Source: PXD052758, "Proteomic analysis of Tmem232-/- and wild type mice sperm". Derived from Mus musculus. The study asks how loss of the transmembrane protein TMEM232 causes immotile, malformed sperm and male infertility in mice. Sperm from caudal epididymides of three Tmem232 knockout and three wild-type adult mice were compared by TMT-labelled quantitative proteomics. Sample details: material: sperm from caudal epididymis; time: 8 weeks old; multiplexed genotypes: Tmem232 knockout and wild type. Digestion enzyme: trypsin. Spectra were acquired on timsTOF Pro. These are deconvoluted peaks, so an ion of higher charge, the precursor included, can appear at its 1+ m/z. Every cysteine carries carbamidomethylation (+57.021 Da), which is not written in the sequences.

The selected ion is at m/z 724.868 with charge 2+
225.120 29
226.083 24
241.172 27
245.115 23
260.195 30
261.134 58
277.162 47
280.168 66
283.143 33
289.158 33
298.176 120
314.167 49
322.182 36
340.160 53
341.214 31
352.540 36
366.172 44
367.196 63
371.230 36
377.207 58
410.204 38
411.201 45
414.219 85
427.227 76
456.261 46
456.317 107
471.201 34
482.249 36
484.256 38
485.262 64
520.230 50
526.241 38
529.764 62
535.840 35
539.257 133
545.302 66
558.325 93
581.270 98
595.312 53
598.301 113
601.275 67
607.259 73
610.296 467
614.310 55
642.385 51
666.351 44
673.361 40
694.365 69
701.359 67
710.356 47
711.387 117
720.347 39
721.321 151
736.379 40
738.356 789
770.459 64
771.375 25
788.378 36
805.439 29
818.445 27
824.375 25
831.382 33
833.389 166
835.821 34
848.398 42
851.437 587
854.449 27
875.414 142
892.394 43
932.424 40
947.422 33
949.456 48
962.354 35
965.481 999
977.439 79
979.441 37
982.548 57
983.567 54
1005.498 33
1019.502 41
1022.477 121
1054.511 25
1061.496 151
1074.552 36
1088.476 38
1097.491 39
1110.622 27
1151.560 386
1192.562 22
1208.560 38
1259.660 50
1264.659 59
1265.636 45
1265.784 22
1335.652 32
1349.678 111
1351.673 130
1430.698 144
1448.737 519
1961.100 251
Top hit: PSLWNLQAYSNR
Est. probability: 99%
Modifications: none
Calculated mass: 1447.7208 Da
Bonds covered: 9 of 11
Species: Mus musculus
Marked peaks:
965.481 → y8
738.356 → y6
851.437 → y7
1448.737 → precursor
610.296 → y5
1151.560 → y9
721.321 → y6-NH3
539.257 → y4
1351.673 → y11
298.176 → b3
711.387 → b6
598.301 → b5
581.270 → b5-NH3
427.227 → int(NLQA)
694.365 → b6-NH3
280.168 → b3-H2O
1264.659 → y10
456.261 → a4
720.347 → y6-H2O
484.256 → b4
289.158 → y2